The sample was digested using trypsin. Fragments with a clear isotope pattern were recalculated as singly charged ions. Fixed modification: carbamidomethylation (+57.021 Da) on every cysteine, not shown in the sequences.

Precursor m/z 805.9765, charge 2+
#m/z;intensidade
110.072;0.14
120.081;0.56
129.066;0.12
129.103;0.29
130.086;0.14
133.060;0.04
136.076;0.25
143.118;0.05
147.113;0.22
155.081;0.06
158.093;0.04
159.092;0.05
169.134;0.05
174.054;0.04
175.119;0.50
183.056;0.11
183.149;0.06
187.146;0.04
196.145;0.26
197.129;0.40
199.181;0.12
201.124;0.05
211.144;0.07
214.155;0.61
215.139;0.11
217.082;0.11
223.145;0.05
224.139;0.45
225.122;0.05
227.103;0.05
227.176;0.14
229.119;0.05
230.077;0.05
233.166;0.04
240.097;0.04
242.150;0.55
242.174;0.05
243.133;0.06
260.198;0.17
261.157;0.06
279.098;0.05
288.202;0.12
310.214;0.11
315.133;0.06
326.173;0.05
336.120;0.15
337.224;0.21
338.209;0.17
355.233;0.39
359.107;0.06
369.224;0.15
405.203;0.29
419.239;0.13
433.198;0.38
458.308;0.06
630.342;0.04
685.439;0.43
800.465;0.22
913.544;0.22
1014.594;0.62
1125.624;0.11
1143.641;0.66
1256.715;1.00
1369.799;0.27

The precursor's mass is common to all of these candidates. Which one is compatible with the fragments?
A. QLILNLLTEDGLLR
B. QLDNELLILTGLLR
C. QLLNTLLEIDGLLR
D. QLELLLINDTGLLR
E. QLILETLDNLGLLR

E, peptide QLILETLDNLGLLR. Matched ions (b and y): 8 for A, 5 for B, 7 for C, 6 for D and 12 for E.

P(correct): 99%
Identified fragments:
158.093 y1-NH3
175.119 y1
187.146 int TL-CO
197.129 int TL-H2O
199.181 int LI-CO
201.124 int LD-CO
214.155 a2
215.139 int TL
224.139 b2-H2O
225.122 b2-NH3
227.176 int LI
229.119 int LD
230.077 int DN
242.150 b2
243.133 int LE
288.202 y2
337.224 b3-H2O
338.209 b3-NH3
355.233 b3
458.308 y4
685.439 y6
800.465 y7
913.544 y8
1014.594 y9
1125.624 y10-H2O
1143.641 y10
1256.715 y11
1369.799 y12